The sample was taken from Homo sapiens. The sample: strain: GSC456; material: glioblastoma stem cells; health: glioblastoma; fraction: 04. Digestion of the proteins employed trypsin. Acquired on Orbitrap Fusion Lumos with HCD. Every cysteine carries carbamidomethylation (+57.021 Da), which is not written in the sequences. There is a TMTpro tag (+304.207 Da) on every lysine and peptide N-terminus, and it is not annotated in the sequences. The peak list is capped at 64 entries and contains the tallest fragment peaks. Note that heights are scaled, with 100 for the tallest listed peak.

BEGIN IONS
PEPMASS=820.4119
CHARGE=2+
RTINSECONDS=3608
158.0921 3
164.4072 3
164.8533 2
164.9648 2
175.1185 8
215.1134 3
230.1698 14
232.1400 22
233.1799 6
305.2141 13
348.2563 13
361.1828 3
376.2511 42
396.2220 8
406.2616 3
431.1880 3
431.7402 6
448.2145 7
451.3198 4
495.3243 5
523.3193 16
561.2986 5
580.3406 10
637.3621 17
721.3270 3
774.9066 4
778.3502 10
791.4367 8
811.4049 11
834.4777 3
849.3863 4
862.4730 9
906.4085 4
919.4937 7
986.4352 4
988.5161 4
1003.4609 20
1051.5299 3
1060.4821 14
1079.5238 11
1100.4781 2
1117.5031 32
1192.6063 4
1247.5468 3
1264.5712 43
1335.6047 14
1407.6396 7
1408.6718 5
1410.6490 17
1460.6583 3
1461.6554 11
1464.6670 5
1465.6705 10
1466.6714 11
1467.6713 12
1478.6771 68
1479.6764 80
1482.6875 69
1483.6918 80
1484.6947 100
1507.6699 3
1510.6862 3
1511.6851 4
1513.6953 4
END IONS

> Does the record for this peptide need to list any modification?
No modifications to list.

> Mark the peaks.
m/z 1264.5712: y13
m/z 376.2511: b1
m/z 1117.5031: y12
m/z 232.1400: y2
m/z 1003.4609: y10
m/z 637.3621: b4
m/z 523.3193: b2
m/z 1060.4821: y11
m/z 348.2563: a1
m/z 305.2141: tag ion
m/z 1079.5238: b9
m/z 811.4049: precursor-H2O^2
m/z 580.3406: b3
m/z 778.3502: y7
m/z 862.4730: b7
m/z 175.1185: y1
m/z 791.4367: b6
m/z 919.4937: b8
m/z 448.2145: y4
m/z 1408.6718: b12
m/z 561.2986: y5
m/z 495.3243: a2
m/z 849.3863: y8
m/z 1192.6063: b10
m/z 986.4352: y10-NH3
m/z 906.4085: y9
m/z 834.4777: a7
m/z 1247.5468: y13-NH3
m/z 1051.5299: a9
m/z 158.0921: y1-NH3
m/z 431.1880: y4-NH3
m/z 361.1828: y3
m/z 721.3270: y6
m/z 215.1134: y2-NH3
m/z 1100.4781: y12-NH3

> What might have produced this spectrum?
AFGGPGAGCISEGR
Probability: 99%

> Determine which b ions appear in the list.
b1, b2, b3, b4, b6, b7, b8, b9, b10 and b12.

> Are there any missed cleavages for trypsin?
Zero.

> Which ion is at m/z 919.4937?
The peak at m/z 919.4937 is assigned to b8, which represents the first 8 residues (AFGGPGAG), charge 1+.